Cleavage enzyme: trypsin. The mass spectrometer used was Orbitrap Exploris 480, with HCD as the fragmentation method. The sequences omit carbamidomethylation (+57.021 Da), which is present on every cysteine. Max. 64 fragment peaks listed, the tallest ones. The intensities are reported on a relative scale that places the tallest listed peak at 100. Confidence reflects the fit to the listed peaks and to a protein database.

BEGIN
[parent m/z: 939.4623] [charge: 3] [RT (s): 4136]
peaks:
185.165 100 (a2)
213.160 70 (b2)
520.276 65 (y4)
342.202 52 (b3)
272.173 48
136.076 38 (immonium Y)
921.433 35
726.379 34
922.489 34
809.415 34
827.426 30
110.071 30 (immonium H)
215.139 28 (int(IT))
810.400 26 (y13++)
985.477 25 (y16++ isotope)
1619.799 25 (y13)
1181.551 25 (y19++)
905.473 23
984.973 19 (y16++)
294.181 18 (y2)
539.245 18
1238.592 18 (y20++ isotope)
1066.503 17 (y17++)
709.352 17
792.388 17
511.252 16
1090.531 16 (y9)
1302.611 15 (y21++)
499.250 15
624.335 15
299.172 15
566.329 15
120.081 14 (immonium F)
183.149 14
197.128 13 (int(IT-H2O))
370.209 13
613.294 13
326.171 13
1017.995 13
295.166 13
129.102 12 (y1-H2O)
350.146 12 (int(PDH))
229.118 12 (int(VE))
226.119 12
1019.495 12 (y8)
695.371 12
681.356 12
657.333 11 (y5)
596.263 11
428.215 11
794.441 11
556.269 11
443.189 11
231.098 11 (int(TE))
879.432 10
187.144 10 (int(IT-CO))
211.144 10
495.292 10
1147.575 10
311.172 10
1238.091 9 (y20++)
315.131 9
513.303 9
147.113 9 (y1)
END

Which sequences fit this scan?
{"LVEITEYPDHPWFVASQFHPEFK": 0.99}

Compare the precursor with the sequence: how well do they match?
Since the calculated m/z is 939.4621, the error works out to +0.2 ppm.

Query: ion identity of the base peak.
Ion: a2. m/z: 185.165. Corresponds to the first 2 residues (LV), charge 1+, minus CO.

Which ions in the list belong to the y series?
y1, y2, y4, y5, y8, y9, y13, y16, y17, y19, y20 and y21.

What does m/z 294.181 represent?
At m/z 294.181: y2, corresponding to the last 2 residues (FK), charge 1+.